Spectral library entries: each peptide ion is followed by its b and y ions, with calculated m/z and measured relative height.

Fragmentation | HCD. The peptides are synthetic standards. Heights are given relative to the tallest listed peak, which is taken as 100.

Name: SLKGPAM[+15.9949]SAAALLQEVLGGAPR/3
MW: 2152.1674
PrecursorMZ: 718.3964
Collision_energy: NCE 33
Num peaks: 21
175.12 7 y1
201.12 11 b2
242.15 15 b5 2+
272.17 22 y2
400.23 22 y4
430.22 9 b9 2+
457.25 100 y5
465.74 16 b10 2+
501.26 22 b11 2+
557.80 16 b12 2+
570.34 66 y6
614.34 13 b13 2+
669.40 36 y7
742.89 16 b15 2+
798.45 59 y8
926.51 58 y9
930.47 12 b10
1001.51 31 b11
1039.59 25 y10
1114.59 26 b12
1227.68 12 b13

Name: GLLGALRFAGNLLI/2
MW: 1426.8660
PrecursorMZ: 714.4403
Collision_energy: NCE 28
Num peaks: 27
132.10 15 y1
171.11 16 b2
245.19 80 y2
284.20 16 b3
341.22 9 b4
341.22 9 b7 2+
358.27 3 y3
412.26 7 b5
450.28 6 b9 2+
478.79 2 b10 2+
525.34 3 b6
535.81 68 b11 2+
592.35 77 b12 2+
648.89 7 b13 2+
681.44 15 b7
685.93 3 y13 2+
747.44 3 y7
828.51 8 b8
903.54 8 y8
956.57 12 b10
1016.63 8 y9
1070.61 81 b11
1087.66 4 y10
1144.68 18 y11
1183.69 100 b12
1257.77 4 y12
1296.78 9 b13

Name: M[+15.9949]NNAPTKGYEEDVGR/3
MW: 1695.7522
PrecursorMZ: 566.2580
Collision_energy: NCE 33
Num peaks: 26
175.12 11 y1
232.14 18 y2
262.09 34 b2
331.21 60 y3
376.13 25 b3
415.69 1 b8 2+
434.20 2 y7 2+
446.24 25 y4
447.17 22 b4
526.75 33 y9 2+
575.28 43 y5
577.28 22 y10 2+
625.80 100 y11 2+
645.27 1 b6
661.32 43 y12 2+
704.32 41 y6
718.34 17 y13 2+
773.36 1 b7
775.37 12 y14 2+
830.38 3 b8
867.38 20 y7
924.41 82 y8
993.45 2 b9
1052.50 12 y9
1153.55 10 y10
1250.60 10 y11

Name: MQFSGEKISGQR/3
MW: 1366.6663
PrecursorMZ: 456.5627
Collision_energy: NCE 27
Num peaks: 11
175.12 13 y1
260.11 14 b2
360.20 7 y3
437.74 9 y8 2+
447.23 33 y4
481.26 23 y9 2+
554.79 100 y10 2+
560.32 15 y5
618.82 24 y11 2+
688.41 4 y6
961.51 3 y9

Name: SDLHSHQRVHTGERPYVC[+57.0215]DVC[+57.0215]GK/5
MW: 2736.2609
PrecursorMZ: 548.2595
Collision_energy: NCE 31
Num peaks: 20
147.11 44 y1
182.59 11 y3 2+
203.07 57 b2
204.13 50 y2
364.16 100 y3
369.65 16 y6 2+
453.21 18 b4
463.23 66 y4
514.23 21 y13 3+
530.77 16 b9 2+
540.24 45 b5
578.26 75 y5
599.30 31 b10 2+
634.31 85 b16 3+
667.33 83 b17 3+
720.32 41 y12 2+
720.68 24 b18 3+
738.29 55 y6
759.02 72 b19 3+
762.36 63 y19 3+

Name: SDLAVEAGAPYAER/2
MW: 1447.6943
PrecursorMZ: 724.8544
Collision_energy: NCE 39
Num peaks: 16
175.12 51 y1
203.07 30 b2
304.16 7 y2
316.15 100 b3
375.20 9 y3
387.19 34 b4
486.26 4 b5
538.26 4 y4
635.31 45 y5
706.35 15 y6
763.37 59 y7
834.41 71 y8
911.45 1 b10
963.45 72 y9
1062.52 33 y10
1133.56 13 y11

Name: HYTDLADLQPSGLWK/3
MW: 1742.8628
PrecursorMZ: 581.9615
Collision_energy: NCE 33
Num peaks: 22
147.11 21 y1
301.13 21 b2
315.65 3 b5 2+
333.19 24 y2
344.19 28 y6 2+
351.17 8 b6 2+
402.18 3 b3
408.68 3 b7 2+
446.28 2 y3
503.30 7 y4
517.20 18 b4
529.25 2 b9 2+
590.33 14 y5
630.29 36 b5
687.38 100 y6
701.33 14 b6
706.35 5 b13 2+
815.44 6 y7
816.35 76 b7
929.44 9 b8
1043.55 2 y9
1057.49 3 b9

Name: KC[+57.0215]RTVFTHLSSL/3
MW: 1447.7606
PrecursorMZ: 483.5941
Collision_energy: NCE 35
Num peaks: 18
110.07 42 imm H
132.10 28 y1
219.13 37 y2
273.64 2 b4 2+
306.17 5 y3
323.18 3 b5 2+
396.71 1 b6 2+
447.24 9 b7 2+
502.77 8 y9 2+
515.77 100 b8 2+
572.31 23 b9 2+
615.82 9 b10 2+
645.35 3 b5
659.34 5 b11 2+
660.84 3 y11 2+
792.42 3 b6
893.47 6 b7
1030.53 4 b8

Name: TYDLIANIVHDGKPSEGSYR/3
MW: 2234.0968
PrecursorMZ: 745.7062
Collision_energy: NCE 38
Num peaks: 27
175.12 25 y1
265.12 30 b2
338.18 3 y2
380.15 100 b3
398.19 3 y7 2+
482.24 22 y4
493.23 8 b4
548.26 3 y10 2+
611.28 6 y5
616.79 34 y11 2+
628.32 2 b11 2+
666.32 13 y12 2+
698.31 8 y6
722.86 6 y13 2+
779.88 7 y14 2+
795.36 80 y7
815.40 20 y15 2+
871.94 12 y16 2+
923.46 8 y8
928.49 6 y17 2+
980.48 54 y9
986.00 8 y18 2+
1003.55 6 b9
1095.51 33 y10
1232.57 50 y11
1331.63 22 y12
1444.72 4 y13

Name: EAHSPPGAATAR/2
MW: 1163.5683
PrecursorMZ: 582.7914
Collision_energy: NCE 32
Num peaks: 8
175.12 4 y1
338.15 32 b3
370.71 23 y8 2+
425.18 17 b4
482.75 11 y10 2+
643.35 18 y7
740.40 100 y8
827.44 46 y9

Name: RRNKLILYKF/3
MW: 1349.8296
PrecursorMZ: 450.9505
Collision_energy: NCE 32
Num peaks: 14
166.09 46 y1
214.13 2 b3 2+
278.18 2 b4 2+
294.18 11 y2
313.21 1 b2
334.72 5 b5 2+
391.26 15 b6 2+
447.80 64 b7 2+
529.34 100 b8 2+
570.33 2 y4
593.38 61 b9 2+
781.52 2 b6
894.60 3 b7
1057.66 1 b8

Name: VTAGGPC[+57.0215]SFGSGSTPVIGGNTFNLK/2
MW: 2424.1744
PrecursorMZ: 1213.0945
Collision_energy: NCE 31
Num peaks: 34
147.11 5 y1
201.12 2 b2
260.20 8 y2
329.18 2 b4
374.24 22 y3
386.20 5 b5
483.26 1 b6
521.31 13 y4
622.36 13 y5
643.29 7 b7
730.32 6 b8
736.40 8 y6
793.42 15 y7
850.44 100 y8
877.39 8 b9
934.41 5 b10
963.53 41 y9
1020.50 11 y20 2+
1049.01 3 y21 2+
1062.59 3 y10
1077.52 3 y22 2+
1078.46 4 b12
1113.04 2 y23 2+
1159.65 80 y11
1165.49 2 b13
1260.69 15 y12
1266.54 3 b14
1347.73 9 y13
1404.75 22 y14
1462.66 2 b16
1491.78 13 y15
1548.80 33 y16
1695.87 11 y17
1782.90 5 y18

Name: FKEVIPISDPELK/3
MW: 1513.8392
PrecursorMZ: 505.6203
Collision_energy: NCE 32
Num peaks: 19
147.11 8 y1
243.65 1 y4 2+
260.20 25 y2
276.17 9 b2
309.19 1 b5 2+
357.71 21 b6 2+
405.21 8 b3
449.75 23 y8 2+
486.29 100 y4
504.28 18 b4
506.29 4 y9 2+
515.28 4 b9 2+
563.81 1 b10 2+
617.37 25 b5
688.35 74 y6
714.42 11 b6
801.44 22 y7
827.50 1 b7
898.49 33 y8

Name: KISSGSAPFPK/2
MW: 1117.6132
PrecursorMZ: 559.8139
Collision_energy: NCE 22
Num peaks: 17
242.19 1 b2
244.17 2 y2
329.22 1 b3
391.23 1 y3
416.25 1 b4
486.76 1 b10 2+
488.29 1 y4
495.77 1 y10 2+
560.30 100 b6
631.34 1 b7
646.36 1 y6
703.38 1 y7
728.39 1 b8
790.41 1 y8
875.46 2 b9
877.44 5 y9
990.53 2 y10